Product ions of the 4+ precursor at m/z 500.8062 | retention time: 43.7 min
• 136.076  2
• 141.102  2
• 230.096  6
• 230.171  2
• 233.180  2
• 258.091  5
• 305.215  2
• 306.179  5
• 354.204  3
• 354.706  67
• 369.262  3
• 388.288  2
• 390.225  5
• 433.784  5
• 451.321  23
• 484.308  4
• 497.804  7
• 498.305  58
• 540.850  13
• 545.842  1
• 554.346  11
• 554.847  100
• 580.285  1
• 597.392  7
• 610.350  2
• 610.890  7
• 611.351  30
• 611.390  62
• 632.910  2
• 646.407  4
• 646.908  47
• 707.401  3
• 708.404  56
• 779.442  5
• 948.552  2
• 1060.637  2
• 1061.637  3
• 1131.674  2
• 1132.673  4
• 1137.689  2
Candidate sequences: {"(+304.21)-K(+304.21)EEIIAPC(+57.02)K(+304.21)": 0.99}
Monoisotopic mass: 1999.1958 Da; Bonds covered: 8 of 8; Protein match: Rho-associated protein kinase 2 (Rock2, P70336); Protein positions: 1308-1316; Neutral mass: 1999.196 Da; Order not fixed by the main ion series: none
Explained peaks:
  451.321 y1
  611.351 y2
  306.179 y2++
  708.404 y3
  354.706 y3++
  779.442 y4
  390.225 y4++
  369.262 b1++
  433.784 b2++
  498.305 b3++
  554.847 b4++
  611.390 b5++
  646.908 b6++
  545.842 b4-H2O++
  230.096 int(PC(+57.02)-CO)
  258.091 int(PC(+57.02))
  305.215 tag ion

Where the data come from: Sample from Mus musculus. The sample: extract: streptavidin-enriched biotinylated proteins; fraction: fraction 7. Peptides were generated by digestion with trypsin. Fragmentation = HCD.